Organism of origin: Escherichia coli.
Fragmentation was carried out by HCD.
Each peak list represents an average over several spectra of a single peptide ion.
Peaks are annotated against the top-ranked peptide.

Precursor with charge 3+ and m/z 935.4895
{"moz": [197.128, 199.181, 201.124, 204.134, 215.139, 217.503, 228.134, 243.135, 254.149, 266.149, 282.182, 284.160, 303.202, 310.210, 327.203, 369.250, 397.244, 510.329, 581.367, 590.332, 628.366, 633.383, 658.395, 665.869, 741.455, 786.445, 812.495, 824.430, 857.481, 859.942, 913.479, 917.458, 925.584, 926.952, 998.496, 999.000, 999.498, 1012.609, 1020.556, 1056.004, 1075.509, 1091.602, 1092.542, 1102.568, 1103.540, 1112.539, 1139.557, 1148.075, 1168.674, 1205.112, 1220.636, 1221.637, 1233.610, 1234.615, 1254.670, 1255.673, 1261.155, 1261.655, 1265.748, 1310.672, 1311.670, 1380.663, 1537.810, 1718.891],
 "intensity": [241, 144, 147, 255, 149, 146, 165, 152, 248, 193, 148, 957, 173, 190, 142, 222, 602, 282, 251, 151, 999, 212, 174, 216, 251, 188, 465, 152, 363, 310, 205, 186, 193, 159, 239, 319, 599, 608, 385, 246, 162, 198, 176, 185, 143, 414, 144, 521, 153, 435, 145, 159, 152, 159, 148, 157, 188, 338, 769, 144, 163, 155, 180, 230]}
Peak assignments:
m/z 204.134: y2 +GK
m/z 303.202: y3 +V
m/z 590.332: y5 +C[Propionamide]L
m/z 824.430: y7 +YA
m/z 1020.556: y9 +PV
m/z 1091.602: y10 +A
m/z 1220.636: y11 +E
m/z 1718.891: y16
m/z 859.942: y16^2+
m/z 998.496: y18^2+ +YN
m/z 1056.004: y19^2+ +D
m/z 1112.539: y20^2+ +L
m/z 1148.075: y21^2+ +A
m/z 1261.155: y23^2+ +LL
m/z 1310.672: y24^2+ +V
m/z 284.160: b3 +SPV
m/z 397.244: b4 +L
m/z 510.329: b5 +L
m/z 581.367: b6 +A
m/z 665.869: y12-H2O^2+
m/z 1103.540: y20-H2O^2+
m/z 1139.557: y21-NH3^2+
m/z 266.149: b3-H2O
m/z 369.250: a4
m/z 310.210: internal-PVL
m/z 999.000: y18^2+ isotope
m/z 999.498: y18^2+ 2nd isotope
m/z 1221.637: y11 isotope
m/z 1261.655: y23^2+ isotope
Matches:
1. SPVLLALDYNPTGDKEAPVYAC[Propionamide]LVGK 0.99
Explained intensity: 49%
Bond coverage: 15 of 25
Taxon: Escherichia coli